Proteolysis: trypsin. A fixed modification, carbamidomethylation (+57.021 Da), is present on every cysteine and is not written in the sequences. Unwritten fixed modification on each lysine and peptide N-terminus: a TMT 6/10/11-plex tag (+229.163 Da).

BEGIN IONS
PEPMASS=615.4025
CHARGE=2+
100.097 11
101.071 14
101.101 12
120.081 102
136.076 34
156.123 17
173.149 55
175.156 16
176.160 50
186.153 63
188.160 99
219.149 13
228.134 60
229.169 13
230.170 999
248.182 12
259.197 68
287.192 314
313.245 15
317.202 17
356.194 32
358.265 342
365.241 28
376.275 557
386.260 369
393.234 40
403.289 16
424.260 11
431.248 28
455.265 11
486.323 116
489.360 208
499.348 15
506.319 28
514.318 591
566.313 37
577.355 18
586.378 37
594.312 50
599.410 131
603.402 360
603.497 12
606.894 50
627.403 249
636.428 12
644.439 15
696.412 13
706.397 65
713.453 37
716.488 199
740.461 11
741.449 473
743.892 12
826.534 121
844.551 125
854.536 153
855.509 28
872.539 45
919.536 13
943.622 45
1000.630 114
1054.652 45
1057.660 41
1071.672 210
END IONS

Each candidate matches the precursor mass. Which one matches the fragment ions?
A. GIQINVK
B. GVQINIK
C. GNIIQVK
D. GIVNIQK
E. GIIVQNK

B, that is, GVQINIK.

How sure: very high
Matched peaks: 376.275 y1; 489.360 y2; 603.402 y3; 716.488 y4; 844.551 y5; 943.622 y6; 287.192 b1; 386.260 b2; 514.318 b3; 627.403 b4; 741.449 b5; 854.536 b6; 586.378 y3-NH3; 259.197 a1; 358.265 a2; 486.323 a3; 599.410 a4; 713.453 a5; 826.534 a6; 606.894 precursor-NH3²⁺; 228.134 internal VQ; 356.194 internal QIN; 455.265 internal VQIN; 101.071 imm Q; 230.170 intact tag